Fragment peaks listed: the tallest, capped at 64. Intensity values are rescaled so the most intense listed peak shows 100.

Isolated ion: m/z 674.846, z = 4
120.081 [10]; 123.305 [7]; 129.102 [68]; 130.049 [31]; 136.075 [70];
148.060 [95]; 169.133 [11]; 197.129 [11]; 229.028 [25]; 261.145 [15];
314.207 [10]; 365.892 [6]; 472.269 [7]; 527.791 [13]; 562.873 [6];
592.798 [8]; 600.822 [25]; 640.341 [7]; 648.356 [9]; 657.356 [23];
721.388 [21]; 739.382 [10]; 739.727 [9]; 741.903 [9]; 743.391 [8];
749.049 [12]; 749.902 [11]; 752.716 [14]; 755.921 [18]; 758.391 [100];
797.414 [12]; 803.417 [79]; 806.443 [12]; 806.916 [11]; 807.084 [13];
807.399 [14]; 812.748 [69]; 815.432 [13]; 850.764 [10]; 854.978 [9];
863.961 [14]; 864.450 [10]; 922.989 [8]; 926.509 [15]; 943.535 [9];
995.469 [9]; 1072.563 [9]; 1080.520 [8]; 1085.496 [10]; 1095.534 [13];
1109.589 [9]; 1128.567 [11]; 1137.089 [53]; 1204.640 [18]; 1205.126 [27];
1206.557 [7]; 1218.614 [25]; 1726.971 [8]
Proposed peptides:
#1 KLSRSNEKEQLQGLN[Deamidated]DRFAGYIE	0.98
Chemical formula: C116H186N34O40; Theoretical neutral mass: 2695.3566 Da; Bonds covered: 13 of 22; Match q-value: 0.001; Protein: Neurofilament medium polypeptide (NEFM, P07197); Species: Homo sapiens; Neutral mass: 2695.355 Da
What each peak is: 758.391 -> b20+++, 148.060 -> y1, 136.075 -> imm. Y, 812.748 -> b21+++, 1137.089 -> b20++, 130.049 -> y1-H2O, 600.822 -> b10++, 1218.614 -> b21++, 657.356 -> b11++, 721.388 -> b12++, 261.145 -> y2, 926.509 -> b8-NH3, 863.961 -> b15++, 527.791 -> b9-H2O++, 815.432 -> b7, 806.443 -> b14++, 797.414 -> b7-H2O, 749.902 -> b13++, 1128.567 -> b20-NH3++, 739.382 -> b19+++, 1085.496 -> y9, 120.081 -> imm. F, 943.535 -> b8, 648.356 -> b11-H2O++, 1072.563 -> b9, 472.269 -> b8++

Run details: The sample material stems from Homo sapiens. Sample conditions: material: frontal cortex; clinical group: Alzheimer's disease. Peptides were produced with Lys-N as the protease. Precursors were fragmented using HCD; instrument: Orbitrap Eclipse.